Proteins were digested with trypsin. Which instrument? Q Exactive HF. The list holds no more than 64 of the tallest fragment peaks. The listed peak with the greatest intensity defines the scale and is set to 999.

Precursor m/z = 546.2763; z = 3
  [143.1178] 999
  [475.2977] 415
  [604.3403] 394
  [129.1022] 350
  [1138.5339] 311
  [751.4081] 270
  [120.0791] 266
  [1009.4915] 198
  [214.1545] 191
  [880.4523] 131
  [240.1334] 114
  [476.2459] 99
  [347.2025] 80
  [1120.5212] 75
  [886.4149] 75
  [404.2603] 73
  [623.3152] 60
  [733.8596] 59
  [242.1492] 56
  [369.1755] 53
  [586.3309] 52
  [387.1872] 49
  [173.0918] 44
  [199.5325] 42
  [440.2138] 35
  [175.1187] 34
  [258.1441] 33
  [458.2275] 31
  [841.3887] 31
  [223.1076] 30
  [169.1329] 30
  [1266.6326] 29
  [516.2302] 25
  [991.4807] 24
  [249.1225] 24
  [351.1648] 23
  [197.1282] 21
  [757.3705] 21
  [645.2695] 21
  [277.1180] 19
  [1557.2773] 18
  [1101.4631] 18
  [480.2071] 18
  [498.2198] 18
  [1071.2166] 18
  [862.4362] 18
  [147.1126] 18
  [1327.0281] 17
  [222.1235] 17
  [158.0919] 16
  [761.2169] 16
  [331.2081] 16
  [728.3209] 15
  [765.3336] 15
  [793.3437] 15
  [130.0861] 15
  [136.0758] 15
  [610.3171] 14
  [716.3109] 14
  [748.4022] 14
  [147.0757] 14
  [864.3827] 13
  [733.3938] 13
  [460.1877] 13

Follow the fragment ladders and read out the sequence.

Precursor (3+) at m/z 546.2763: neutral mass 1635.807 Da.

y series | from C-terminus | start H2O + H+ (19.018):
y1 147.1126: +128.0948 = K
y3 404.2603: +257.1477 = a gap that fits E + K, or R + T (order open)
y4 475.2977: +71.0374 = A
y5 604.3403: +129.0426 = E
y6 751.4081: +147.0678 = F
y7 880.4523: +129.0442 = E
y8 1009.4915: +129.0392 = E
y9 1138.5339: +129.0424 = E
y10 1266.6326: +128.0987 = K
Beyond the last y ion, up to the whole peptide (MH+): 370.18 = a gap of unknown composition

From a start of one proton (1.007), the b ions read from the N-terminal end:
b2 242.1492: +241.1419 = a gap that fits L/I + Q (order open)
b 757.3705: +515.2213 = a gap of unknown composition
b 886.4149: +129.0444 = E

Joining the ladders at b 242.1492 and y 1266.6326: 129.04 = E

Result: <gap 241.1419>EKEEEFEA<gap 257.1477>K, incomplete where a mass is shown.

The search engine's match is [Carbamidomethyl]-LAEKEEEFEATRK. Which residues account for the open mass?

241.1419 = [Carbamidomethyl]-LA (calculated 241.143)
257.1477 = TR (calculated 257.149)
Whole peptide: calculated 1635.810 Da, measured 1635.807.

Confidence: 90%
Peaks accounted for: y1 = 147.1126; y3 = 404.2603; y4 = 475.2977; y5 = 604.3403; y6 = 751.4081; y7 = 880.4523; y8 = 1009.4915; y9 = 1138.5339; y10 = 1266.6326; y12²⁺ = 733.8596; b2 = 242.1492; b6 = 757.3705; b7 = 886.4149; y1-H2O = 129.1022; y1-NH3 = 130.0861; y5-H2O = 586.3309; y6-H2O = 733.3938; y7-H2O = 862.4362; y8-H2O = 991.4807; y9-H2O = 1120.5212; b5-H2O = 610.3171; a1 = 143.1178; a2 = 214.1545; int. AT = 173.0918; int. EK-H2O = 240.1334; int. EF-CO = 249.1225; int. EK = 258.1441; int. EF = 277.1180; int. EKE-H2O = 369.1755; int. EKE = 387.1872; int. EKEE = 516.2302; Imm-F = 120.0791